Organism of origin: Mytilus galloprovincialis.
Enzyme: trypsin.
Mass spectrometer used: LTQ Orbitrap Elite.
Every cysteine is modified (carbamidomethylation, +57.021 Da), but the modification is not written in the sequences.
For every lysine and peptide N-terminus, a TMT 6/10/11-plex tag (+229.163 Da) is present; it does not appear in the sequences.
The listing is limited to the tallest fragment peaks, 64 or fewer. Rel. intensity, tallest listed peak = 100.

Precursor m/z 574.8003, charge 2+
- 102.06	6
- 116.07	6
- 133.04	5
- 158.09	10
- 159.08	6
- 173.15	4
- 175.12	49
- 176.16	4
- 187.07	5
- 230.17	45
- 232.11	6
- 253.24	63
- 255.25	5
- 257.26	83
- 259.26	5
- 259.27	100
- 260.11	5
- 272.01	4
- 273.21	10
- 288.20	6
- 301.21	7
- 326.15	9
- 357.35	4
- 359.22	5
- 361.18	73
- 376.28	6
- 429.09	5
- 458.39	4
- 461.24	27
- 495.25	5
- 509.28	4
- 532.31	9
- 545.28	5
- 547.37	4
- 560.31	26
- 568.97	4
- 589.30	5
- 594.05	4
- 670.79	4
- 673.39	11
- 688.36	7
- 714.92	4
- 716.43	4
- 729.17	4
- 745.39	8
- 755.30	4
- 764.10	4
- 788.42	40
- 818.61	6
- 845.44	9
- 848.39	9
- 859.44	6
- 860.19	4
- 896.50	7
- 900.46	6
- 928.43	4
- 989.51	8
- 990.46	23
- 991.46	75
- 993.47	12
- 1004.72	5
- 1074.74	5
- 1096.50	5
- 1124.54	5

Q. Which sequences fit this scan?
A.
1) ACVLDGER, 99%

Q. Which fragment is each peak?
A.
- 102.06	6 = immonium E
- 116.07	6 = none
- 133.04	5 = immonium C(cam)
- 158.09	10 = y1-NH3+
- 159.08	6 = none
- 173.15	4 = none
- 175.12	49 = y1+
- 176.16	4 = none
- 187.07	5 = none
- 230.17	45 = whole tag
- 232.11	6 = none
- 253.24	63 = none
- 255.25	5 = none
- 257.26	83 = none
- 259.26	5 = none
- 259.27	100 = none
- 260.11	5 = none
- 272.01	4 = none
- 273.21	10 = a1+
- 288.20	6 = none
- 301.21	7 = b1+
- 326.15	9 = none
- 357.35	4 = none
- 359.22	5 = none
- 361.18	73 = y3+
- 376.28	6 = none
- 429.09	5 = none
- 458.39	4 = none
- 461.24	27 = b2+
- 495.25	5 = none
- 509.28	4 = none
- 532.31	9 = a3+
- 545.28	5 = none
- 547.37	4 = none
- 560.31	26 = b3+
- 568.97	4 = none
- 589.30	5 = y5+
- 594.05	4 = none
- 670.79	4 = none
- 673.39	11 = b4+
- 688.36	7 = y6+
- 714.92	4 = none
- 716.43	4 = none
- 729.17	4 = none
- 745.39	8 = none
- 755.30	4 = none
- 764.10	4 = none
- 788.42	40 = b5+
- 818.61	6 = none
- 845.44	9 = b6+
- 848.39	9 = y7+
- 859.44	6 = none
- 860.19	4 = none
- 896.50	7 = none
- 900.46	6 = none
- 928.43	4 = none
- 989.51	8 = none
- 990.46	23 = none
- 991.46	75 = none
- 993.47	12 = none
- 1004.72	5 = none
- 1074.74	5 = none
- 1096.50	5 = none
- 1124.54	5 = none

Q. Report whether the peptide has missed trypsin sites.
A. No.